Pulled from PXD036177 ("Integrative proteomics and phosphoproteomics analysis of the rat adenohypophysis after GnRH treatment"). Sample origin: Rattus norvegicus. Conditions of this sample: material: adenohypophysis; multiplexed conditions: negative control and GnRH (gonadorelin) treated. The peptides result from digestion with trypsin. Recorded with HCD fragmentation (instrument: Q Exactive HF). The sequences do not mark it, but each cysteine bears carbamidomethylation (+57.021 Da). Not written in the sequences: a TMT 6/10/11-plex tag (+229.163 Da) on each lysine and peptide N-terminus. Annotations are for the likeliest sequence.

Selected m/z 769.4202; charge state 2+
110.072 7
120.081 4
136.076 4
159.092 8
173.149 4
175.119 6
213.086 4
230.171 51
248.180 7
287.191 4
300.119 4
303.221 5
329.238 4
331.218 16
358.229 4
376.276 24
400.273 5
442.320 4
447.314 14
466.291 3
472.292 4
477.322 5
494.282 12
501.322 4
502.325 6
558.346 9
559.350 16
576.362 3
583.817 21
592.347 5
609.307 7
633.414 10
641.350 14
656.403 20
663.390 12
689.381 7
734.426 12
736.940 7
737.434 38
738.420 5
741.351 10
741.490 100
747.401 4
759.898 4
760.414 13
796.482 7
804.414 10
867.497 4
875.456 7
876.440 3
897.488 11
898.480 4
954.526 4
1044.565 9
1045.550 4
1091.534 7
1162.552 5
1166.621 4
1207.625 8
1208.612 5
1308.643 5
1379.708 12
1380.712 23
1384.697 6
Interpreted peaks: 376.28 = y1 | 447.31 = y2 | 576.36 = y3 | 663.39 = y4 | 734.43 = y5 | 897.49 = y6 | 1044.57 = y7 | 1207.63 = y8 | 331.22 = b1 | 494.28 = b2 | 641.35 = b3 | 804.41 = b4 | 875.46 = b5 | 1091.53 = b7 | 1162.55 = b8 | 558.35 = y3-18 | 303.22 = a1 | 466.29 = a2 | 760.41 = p-18(2+) | 120.08 = immonium F | 136.08 = immonium Y | 230.17 = whole tag
Proposed peptide: TYFYASEAK
Match confidence: 0.99
PTMs: only the fixed ones | Theoretical neutral mass: 1536.8230 Da | Matched intensity: 38% | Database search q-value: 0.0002 | Protein's organism: Rattus norvegicus | Neutral mass: 1536.826 Da | Residues the ladder does not order: none